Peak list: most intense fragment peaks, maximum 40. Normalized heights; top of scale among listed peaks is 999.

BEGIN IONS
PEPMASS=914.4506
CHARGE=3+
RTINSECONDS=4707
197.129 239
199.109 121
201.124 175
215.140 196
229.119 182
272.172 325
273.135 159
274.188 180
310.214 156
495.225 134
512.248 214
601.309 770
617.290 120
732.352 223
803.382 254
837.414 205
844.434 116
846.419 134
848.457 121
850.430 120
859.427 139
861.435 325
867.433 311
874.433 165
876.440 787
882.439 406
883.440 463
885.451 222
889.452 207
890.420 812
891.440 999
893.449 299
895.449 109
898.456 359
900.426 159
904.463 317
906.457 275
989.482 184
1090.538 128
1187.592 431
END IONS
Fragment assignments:
mz,ion
601.31,y5
732.35,y6
803.38,y7
890.42,y8
989.48,y9
1090.54,y10
1187.59,y11
215.14,b2
197.13,b2-H2O
310.21,b3-H2O
512.25,PSNNV internal
Match: ITIPSNNVSYTYSNPTVSAMPSQNR 0.90
Mods: none; Monoisotopic mass: 2740.3126 Da; Error: +6.3 ppm; Bonds covered: 8 of 24; Observed mass: 2740.330 Da

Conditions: The study covers Candidatus Kuenenia stuttgartensis and Candidatus Brocadia sapporoensis. Experimental condition: material: enrichment culture biomass. For digestion, trypsin was used. Run on Q Exactive, fragmented with HCD.